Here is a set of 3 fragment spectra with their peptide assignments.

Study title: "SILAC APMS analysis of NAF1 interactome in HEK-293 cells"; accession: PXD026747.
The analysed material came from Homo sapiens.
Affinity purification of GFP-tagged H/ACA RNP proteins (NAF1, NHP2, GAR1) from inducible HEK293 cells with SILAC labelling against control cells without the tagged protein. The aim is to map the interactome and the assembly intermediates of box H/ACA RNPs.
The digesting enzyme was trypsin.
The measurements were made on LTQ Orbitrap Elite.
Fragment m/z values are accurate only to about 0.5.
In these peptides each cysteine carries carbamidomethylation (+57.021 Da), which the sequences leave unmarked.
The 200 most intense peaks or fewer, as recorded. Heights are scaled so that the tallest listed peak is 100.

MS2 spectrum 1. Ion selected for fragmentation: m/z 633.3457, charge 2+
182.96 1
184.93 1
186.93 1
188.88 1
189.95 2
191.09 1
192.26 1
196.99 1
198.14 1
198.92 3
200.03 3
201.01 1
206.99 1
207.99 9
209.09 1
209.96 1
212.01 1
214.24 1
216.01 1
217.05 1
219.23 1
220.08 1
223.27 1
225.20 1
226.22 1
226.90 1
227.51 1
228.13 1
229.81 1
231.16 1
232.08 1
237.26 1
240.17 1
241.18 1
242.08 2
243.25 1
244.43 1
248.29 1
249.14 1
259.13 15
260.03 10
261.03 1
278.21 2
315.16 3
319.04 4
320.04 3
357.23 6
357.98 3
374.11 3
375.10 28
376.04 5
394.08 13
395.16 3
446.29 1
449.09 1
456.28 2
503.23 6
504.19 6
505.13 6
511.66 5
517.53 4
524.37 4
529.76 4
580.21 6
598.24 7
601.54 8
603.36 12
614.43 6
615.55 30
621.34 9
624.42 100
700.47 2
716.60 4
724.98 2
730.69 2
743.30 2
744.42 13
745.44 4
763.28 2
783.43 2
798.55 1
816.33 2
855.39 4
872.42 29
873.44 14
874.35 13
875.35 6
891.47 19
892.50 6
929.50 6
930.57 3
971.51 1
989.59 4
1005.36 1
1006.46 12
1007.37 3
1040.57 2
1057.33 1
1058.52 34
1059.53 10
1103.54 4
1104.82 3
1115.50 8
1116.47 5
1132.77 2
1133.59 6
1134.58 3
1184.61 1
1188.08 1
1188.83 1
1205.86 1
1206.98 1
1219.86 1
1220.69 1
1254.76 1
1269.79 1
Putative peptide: R[Label:13C(6)]PDQQLQGEGK[Label:2H(4)]
Probability correct: 99%
Molecular formula: C45[13C]6H82[2H]4N18O19 | Explained intensity: 59% | Cleavages seen: 9 of 10 | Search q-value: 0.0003 | Protein's organism: Homo sapiens | Precursor neutral mass: 1264.677 Da | Residues whose order the peaks leave open: Q5-L6
Annotation: 207.99 y2, 357.23 b3-H2O, 375.10 b3, 376.04 b3 isotope, 394.08 y4, 395.16 y4 isotope, 503.23 b4, 504.19 y5-H2O, 603.36 a5, 624.42 precursor-H2O++, 744.42 b6, 763.28 y7, 855.39 b7-NH3, 872.42 b7, 891.47 y8, 892.50 y8 isotope, 929.50 b8, 930.57 b8 isotope, 1006.46 y9, 1007.37 y9 isotope, 1040.57 b9-H2O, 1058.52 b9, 1059.53 b9 isotope, 1103.54 y10, 1115.50 b10, 1116.47 b10 isotope

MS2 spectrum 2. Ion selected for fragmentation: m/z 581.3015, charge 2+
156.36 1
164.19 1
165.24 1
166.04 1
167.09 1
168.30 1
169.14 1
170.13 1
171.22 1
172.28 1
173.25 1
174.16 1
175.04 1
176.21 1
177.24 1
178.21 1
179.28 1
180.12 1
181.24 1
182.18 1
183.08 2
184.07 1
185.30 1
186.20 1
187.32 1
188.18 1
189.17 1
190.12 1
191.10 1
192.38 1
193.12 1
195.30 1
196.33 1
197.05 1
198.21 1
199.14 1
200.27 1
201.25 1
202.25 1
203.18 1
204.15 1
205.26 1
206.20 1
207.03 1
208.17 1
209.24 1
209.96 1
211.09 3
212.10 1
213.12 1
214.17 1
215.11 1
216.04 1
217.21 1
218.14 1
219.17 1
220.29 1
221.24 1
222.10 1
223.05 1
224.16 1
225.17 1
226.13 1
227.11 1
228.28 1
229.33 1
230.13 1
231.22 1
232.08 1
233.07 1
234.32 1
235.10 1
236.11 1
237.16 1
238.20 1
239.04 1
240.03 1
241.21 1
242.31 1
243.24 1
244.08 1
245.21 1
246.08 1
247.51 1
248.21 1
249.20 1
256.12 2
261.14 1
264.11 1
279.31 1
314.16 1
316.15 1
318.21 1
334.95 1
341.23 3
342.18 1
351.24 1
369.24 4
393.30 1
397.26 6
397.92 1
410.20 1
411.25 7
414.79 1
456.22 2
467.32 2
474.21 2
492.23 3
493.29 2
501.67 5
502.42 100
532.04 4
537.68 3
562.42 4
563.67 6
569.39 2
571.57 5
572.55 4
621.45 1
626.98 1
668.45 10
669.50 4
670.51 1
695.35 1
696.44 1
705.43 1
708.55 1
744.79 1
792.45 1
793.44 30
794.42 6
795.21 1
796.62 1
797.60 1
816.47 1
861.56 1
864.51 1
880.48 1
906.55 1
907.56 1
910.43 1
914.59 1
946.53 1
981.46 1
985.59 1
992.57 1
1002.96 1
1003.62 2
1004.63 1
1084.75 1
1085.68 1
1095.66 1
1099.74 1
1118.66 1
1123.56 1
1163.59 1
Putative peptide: SAPLPNDSQAR[Label:13C(6)]
Probability correct: 99%
Molecular formula: C41[13C]6H78N16O18 | Explained intensity: 62% | Cleavages seen: 2 of 10 | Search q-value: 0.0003 | Protein's organism: Homo sapiens | Precursor neutral mass: 1160.588 Da | Residues whose order the peaks leave open: S1-A2, P3-L4, P5-R11
Annotation: 341.23 a4, 369.24 b4, 397.26 y7++, 502.42 y9++, 562.42 b6-H2O, 793.44 y7, 794.42 y7 isotope

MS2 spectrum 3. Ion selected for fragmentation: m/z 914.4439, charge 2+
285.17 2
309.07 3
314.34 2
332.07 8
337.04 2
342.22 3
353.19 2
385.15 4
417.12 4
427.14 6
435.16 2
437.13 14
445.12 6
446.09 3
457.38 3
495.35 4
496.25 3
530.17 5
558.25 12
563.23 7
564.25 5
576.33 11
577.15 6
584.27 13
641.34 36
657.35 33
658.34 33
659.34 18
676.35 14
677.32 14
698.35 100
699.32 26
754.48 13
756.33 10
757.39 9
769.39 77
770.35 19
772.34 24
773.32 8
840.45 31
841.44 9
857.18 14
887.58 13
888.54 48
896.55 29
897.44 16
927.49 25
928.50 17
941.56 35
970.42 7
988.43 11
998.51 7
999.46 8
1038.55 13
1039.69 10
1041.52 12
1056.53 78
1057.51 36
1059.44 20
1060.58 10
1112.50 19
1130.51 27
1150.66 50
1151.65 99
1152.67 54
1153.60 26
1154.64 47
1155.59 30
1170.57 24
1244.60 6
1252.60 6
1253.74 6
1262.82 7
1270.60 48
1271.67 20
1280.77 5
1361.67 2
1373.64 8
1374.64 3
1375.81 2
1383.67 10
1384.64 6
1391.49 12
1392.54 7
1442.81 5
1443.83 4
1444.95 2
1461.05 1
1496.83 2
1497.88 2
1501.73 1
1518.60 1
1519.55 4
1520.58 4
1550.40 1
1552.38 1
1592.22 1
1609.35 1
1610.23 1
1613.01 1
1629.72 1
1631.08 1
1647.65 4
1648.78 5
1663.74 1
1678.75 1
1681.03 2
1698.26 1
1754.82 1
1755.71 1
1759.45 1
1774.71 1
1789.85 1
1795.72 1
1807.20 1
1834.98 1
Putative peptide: SEDLLDVDTAAGGFQQR[Label:13C(6)]
Probability correct: 99%
Molecular formula: C70[13C]6H120N22O30 | Explained intensity: 54% | Cleavages seen: 14 of 16 | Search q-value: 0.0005 | Protein's organism: Homo sapiens | Precursor neutral mass: 1826.873 Da | Residues whose order the peaks leave open: S1-D3
Annotation: 309.07 y2, 332.07 b3, 417.12 a4, 427.14 b4-H2O, 437.13 y3, 445.12 b4, 558.25 b5, 584.27 y4, 641.34 y5, 698.35 y6, 699.32 y6 isotope, 754.48 b7-H2O, 769.39 y7, 770.35 y7 isotope, 772.34 b7, 773.32 b7 isotope, 840.45 y8, 841.44 y8 isotope, 941.56 y9, 970.42 b9-H2O, 988.43 b9, 1038.55 y10-H2O, 1039.69 y10-H2O isotope, 1041.52 b10-H2O, 1056.53 y10, 1057.51 y10 isotope, 1059.44 b10, 1060.58 b10 isotope, 1112.50 b11-H2O, 1130.51 b11, 1155.59 y11, 1244.60 b13, 1252.60 y12-H2O, 1270.60 y12, 1271.67 y12 isotope, 1373.64 b14-H2O, 1383.67 y13, 1384.64 y13 isotope, 1391.49 b14, 1392.54 b14 isotope, 1496.83 y14, 1497.88 y14 isotope, 1519.55 b15, 1520.58 b15 isotope, 1629.72 b16-H2O, 1647.65 b16